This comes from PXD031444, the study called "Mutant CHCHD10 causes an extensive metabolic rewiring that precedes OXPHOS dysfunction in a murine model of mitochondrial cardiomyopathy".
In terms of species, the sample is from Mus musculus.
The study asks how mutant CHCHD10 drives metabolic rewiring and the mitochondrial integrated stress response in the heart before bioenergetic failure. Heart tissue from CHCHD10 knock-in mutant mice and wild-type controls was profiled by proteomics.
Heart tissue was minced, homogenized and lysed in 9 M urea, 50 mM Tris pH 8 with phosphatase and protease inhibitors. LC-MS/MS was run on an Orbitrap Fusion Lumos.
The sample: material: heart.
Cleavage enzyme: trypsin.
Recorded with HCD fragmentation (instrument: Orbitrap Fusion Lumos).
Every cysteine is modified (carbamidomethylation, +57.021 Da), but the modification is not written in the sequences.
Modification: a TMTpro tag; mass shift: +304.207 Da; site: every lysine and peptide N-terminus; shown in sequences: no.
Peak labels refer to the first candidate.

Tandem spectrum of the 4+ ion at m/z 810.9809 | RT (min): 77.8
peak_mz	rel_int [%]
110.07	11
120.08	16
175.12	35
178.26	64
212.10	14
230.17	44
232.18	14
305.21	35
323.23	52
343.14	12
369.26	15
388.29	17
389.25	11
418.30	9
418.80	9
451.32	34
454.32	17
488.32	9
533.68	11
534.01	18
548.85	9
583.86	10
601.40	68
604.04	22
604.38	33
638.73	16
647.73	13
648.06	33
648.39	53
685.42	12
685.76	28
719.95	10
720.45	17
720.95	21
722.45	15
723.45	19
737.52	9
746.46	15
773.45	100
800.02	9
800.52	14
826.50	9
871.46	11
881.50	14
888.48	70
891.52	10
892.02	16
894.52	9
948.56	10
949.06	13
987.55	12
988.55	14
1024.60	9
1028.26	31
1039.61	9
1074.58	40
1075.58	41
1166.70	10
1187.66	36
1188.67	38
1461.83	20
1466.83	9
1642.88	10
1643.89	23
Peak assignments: 175.12 [y1 +R]; 389.25 [y3 +TI]; 488.32 [y4 +V]; 601.40 [y5 +L]; 773.45 [y7 +GD]; 888.48 [y8 +N(+0.98)]; 987.55 [y9 +V]; 1074.58 [y10 +S]; 1187.66 [y11 +I]; 1642.88 [y15]; 737.52 [b1 +K]; 369.26 [b1 2+]; 418.80 [b2 2+ +V]; 454.32 [b3 2+ +A]; 800.02 [b7 2+]; 533.68 [b7 3+]; 604.04 [b9 3+ +PN]; 647.73 [b10 3+ +M]; 685.42 [b11 3+ +I]; 871.46 [y8-NH3]; 343.14 [internal-PNM]; 305.21 [cleaved tag]; 534.01 [b7 3+ isotope]; 604.38 [b9 3+ isotope]; 685.76 [b11 3+ isotope]; 800.52 [b7 2+ isotope]; 988.55 [y9 isotope]; 1075.58 [y10 isotope]; 1188.67 [y11 isotope]
Putative IDs:
1. KVAGMAKPNMIISVN(+0.98)GDLVTIR | very strong
Mods: deamidation on N15 | Calculated monoisotopic mass: 3239.8919 Da | Backbone bonds with an ion: 15 of 21 | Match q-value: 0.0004 | Protein's organism: Mus musculus | Precursor neutral mass: 3239.894 Da